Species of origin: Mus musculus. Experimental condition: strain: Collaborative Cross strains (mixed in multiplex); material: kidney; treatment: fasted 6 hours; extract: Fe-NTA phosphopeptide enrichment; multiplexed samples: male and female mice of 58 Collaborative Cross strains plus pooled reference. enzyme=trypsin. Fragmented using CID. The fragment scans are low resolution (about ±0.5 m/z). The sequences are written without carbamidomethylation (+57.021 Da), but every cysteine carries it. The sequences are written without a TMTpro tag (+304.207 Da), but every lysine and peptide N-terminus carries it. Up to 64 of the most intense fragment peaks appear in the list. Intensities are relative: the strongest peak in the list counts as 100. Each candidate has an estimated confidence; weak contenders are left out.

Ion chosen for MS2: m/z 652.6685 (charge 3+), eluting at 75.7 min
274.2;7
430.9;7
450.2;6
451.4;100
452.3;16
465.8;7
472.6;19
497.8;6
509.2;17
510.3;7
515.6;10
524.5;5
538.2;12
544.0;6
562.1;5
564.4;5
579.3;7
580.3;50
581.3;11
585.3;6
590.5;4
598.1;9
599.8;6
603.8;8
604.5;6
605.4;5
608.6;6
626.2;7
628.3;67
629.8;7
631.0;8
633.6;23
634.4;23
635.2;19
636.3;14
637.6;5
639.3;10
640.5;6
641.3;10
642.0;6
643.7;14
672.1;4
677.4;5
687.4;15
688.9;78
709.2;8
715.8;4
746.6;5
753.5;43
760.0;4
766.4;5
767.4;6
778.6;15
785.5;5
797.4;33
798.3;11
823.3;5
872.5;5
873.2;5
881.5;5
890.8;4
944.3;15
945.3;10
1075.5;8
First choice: DTLYFMDDAEK 99%
Formula: C75[13C]14H136N14[15N]4O28S
Bonds covered: 6 of 10
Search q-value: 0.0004
Protein: Long-chain fatty acid transport protein 2 (Slc27a2, O35488)
Species: Mus musculus
Neutral mass: 1954.984 Da
Residues the ladder does not order: D1-Y4, D8-A9
Peaks accounted for:
274.2;7 = n/a
430.9;7 = n/a
450.2;6 = n/a
451.4;100 = y1+
452.3;16 = y1+ isotope
465.8;7 = n/a
472.6;19 = b5++
497.8;6 = n/a
509.2;17 = n/a
510.3;7 = n/a
515.6;10 = n/a
524.5;5 = n/a
538.2;12 = b6++
544.0;6 = n/a
562.1;5 = n/a
564.4;5 = n/a
579.3;7 = n/a
580.3;50 = y2+
581.3;11 = y2+ isotope
585.3;6 = n/a
590.5;4 = n/a
598.1;9 = n/a
599.8;6 = n/a
603.8;8 = n/a
604.5;6 = n/a
605.4;5 = n/a
608.6;6 = n/a
626.2;7 = n/a
628.3;67 = n/a
629.8;7 = n/a
631.0;8 = n/a
633.6;23 = n/a
634.4;23 = n/a
635.2;19 = n/a
636.3;14 = n/a
637.6;5 = n/a
639.3;10 = n/a
640.5;6 = n/a
641.3;10 = n/a
642.0;6 = n/a
643.7;14 = n/a
672.1;4 = n/a
677.4;5 = n/a
687.4;15 = n/a
688.9;78 = b9++
709.2;8 = n/a
715.8;4 = n/a
746.6;5 = n/a
753.5;43 = b10++
760.0;4 = n/a
766.4;5 = y4+
767.4;6 = n/a
778.6;15 = n/a
785.5;5 = n/a
797.4;33 = b4+
798.3;11 = b4+ isotope
823.3;5 = n/a
872.5;5 = n/a
873.2;5 = n/a
881.5;5 = y5+
890.8;4 = n/a
944.3;15 = b5+
945.3;10 = b5+ isotope
1075.5;8 = b6+